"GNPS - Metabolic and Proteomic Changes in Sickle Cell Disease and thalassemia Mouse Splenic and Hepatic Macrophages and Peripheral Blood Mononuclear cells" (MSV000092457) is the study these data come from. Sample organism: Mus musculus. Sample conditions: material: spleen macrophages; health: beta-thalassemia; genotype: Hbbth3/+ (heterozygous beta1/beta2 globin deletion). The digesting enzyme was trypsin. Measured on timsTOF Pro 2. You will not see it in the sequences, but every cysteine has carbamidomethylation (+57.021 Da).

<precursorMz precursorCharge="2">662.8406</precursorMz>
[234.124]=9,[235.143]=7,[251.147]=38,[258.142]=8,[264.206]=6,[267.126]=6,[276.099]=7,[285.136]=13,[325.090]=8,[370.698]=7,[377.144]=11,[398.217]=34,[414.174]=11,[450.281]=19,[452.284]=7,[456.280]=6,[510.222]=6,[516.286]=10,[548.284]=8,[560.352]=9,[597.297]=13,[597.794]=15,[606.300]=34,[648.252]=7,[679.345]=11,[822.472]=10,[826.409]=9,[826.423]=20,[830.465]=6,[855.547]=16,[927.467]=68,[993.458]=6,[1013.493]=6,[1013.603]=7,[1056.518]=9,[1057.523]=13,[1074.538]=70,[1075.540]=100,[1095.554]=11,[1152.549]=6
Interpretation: IHFTFNDFKR
Posterior probability: 99%
PTMs: none
Molecular formula: C63H89N17O15
Precursor mass error: -4.3 ppm
Share of listed intensity explained: 56%
Cleavages seen: 6 of 9
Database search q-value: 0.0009
Order not shown by the fragments: N6-D7, F8-R10
Peak labels:
450.281 → y3
679.345 → y5
826.423 → y6
927.467 → y7
1074.538 → y8
606.300 → y9^2
251.147 → b2
398.217 → b3
548.284 → y4-NH3
1056.518 → y8-H2O
1057.523 → y8-NH3
597.297 → y9-H2O^2
597.794 → y9-NH3^2
285.136 → int HF
377.144 → int FND